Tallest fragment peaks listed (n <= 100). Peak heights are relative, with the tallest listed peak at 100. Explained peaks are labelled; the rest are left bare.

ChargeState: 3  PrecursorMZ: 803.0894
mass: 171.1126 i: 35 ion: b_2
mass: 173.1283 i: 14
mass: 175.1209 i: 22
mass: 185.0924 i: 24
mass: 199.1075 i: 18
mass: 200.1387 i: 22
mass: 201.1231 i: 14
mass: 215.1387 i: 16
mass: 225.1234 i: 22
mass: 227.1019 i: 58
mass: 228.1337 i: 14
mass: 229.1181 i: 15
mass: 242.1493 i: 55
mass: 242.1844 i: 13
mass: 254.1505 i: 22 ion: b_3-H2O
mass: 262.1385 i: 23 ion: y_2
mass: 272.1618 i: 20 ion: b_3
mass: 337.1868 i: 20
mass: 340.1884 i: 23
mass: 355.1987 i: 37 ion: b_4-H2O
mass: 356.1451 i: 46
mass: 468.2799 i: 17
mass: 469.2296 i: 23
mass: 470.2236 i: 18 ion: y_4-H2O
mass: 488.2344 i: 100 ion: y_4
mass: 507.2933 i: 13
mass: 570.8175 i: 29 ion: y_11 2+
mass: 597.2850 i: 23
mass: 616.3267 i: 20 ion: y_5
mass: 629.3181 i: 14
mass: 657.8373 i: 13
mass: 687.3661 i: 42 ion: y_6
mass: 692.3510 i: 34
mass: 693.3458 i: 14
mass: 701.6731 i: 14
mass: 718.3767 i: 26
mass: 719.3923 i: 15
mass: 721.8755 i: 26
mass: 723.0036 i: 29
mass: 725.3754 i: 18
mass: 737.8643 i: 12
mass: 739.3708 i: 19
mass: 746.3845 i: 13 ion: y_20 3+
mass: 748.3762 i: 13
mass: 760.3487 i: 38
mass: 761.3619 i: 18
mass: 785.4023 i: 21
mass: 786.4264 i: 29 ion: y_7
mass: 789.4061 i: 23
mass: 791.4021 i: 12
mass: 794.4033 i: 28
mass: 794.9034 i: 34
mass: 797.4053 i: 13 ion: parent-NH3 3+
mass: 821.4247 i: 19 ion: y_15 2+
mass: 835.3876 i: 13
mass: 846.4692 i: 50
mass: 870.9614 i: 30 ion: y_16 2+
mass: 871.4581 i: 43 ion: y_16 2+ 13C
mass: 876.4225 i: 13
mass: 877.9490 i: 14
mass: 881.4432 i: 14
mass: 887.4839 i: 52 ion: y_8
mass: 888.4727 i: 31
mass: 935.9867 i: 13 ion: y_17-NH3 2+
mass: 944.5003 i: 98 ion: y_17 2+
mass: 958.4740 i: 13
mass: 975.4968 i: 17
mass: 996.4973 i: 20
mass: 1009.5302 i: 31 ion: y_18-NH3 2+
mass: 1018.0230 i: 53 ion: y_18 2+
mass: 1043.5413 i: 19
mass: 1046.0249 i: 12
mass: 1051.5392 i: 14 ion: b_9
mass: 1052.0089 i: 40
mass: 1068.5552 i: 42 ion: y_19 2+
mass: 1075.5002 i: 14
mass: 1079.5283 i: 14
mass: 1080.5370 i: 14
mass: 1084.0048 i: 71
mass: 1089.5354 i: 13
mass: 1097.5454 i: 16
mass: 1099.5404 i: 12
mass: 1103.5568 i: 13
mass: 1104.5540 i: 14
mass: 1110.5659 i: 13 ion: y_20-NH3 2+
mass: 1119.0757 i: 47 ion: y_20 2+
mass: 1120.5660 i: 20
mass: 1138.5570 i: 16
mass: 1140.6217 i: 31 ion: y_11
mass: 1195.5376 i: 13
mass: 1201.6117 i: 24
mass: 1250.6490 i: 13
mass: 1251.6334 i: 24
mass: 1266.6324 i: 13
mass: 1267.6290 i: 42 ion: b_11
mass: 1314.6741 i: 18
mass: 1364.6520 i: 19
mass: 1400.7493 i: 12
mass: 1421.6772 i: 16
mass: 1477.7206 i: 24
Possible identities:
1. GITTFFVERDTPGVTVAKPEDK - high, 99%
Calculated monoisotopic mass: 2406.2431 Da
Cleavages seen: 14 of 21
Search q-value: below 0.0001
From protein: Short/branched chain specific acyl-CoA dehydrogenase, mitochondrial (A0A7M7G5K5)
Observed mass: 2406.246 Da
Order not shown by the fragments: G1-I2, E8-R9, D10-T11, P12-V14, P19-E20, D21-K22

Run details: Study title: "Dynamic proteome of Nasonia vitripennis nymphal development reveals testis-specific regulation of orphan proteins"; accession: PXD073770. The sample is from Nasonia vitripennis. Proteolysis was carried out with trypsin. Instrument used: Q Exactive HF.